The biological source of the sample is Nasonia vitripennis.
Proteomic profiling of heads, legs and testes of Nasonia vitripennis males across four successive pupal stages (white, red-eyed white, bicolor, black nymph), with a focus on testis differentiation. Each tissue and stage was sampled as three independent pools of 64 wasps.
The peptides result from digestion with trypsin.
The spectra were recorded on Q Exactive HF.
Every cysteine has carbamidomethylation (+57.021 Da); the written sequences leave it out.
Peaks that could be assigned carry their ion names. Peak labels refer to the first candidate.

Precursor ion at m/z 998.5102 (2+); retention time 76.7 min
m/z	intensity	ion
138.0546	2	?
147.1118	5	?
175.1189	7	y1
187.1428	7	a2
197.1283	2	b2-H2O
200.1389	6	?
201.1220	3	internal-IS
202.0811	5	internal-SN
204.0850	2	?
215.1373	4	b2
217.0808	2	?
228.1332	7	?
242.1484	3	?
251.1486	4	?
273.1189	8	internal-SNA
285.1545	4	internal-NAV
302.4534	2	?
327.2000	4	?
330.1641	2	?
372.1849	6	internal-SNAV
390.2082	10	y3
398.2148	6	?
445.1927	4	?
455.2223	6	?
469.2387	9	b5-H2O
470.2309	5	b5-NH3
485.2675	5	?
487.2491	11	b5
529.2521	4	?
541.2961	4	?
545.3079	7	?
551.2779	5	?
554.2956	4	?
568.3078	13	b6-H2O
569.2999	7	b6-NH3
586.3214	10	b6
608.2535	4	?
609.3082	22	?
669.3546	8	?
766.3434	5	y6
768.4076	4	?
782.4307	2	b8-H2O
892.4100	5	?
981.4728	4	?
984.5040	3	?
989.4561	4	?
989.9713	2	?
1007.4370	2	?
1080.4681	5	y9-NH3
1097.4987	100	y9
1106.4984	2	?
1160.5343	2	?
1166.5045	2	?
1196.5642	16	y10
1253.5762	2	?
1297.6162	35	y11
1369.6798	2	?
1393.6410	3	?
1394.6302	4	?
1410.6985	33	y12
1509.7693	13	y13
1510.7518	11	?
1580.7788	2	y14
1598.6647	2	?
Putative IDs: {"TISNAVITVPAYFNDSQR": "confident"}
Modified residues: none
Molecular formula: C88H138N24O29
Calculated mass: 1995.0062 Da
Share of listed intensity explained: 65%
Backbone bonds with an ion: 10 of 17
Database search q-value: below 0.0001
Observed mass: 1995.006 Da
Order not shown by the fragments: T1-I2, S3-N4, P10-Y12, F13-D15, S16-Q17